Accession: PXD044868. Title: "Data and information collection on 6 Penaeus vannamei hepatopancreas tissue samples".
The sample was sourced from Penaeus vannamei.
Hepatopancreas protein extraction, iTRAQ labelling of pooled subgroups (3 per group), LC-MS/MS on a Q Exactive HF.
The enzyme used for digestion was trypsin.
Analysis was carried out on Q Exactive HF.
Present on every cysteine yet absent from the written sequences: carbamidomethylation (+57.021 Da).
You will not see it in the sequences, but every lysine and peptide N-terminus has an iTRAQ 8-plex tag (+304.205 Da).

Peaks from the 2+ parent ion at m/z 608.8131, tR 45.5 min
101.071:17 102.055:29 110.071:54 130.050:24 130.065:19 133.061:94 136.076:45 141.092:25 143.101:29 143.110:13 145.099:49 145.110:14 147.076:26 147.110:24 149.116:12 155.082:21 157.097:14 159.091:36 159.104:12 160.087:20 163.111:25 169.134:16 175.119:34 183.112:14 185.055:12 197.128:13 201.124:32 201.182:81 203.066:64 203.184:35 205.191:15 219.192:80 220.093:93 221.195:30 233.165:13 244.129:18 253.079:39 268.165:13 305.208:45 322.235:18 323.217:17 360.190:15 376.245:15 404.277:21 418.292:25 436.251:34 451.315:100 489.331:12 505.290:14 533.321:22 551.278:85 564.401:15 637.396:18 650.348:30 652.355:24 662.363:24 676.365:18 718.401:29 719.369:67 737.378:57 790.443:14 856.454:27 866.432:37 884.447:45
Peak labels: 133.061 = y1 +N; 220.093 = y2 +S; 436.251 = b1 +M; 551.278 = b2 +D; 650.348 = b3 +V; 737.378 = b4 +S; 884.447 = b5 +F; 203.066 = y2-NH3; 719.369 = b4-H2O; 866.432 = b5-H2O; 856.454 = a5
Assignment: MDVSFISN, probability 99%
Modifications: only the fixed ones; Calculated mass: 1215.6112 Da; Error: +0.3 ppm; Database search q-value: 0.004; Termini: one end was not made by the enzyme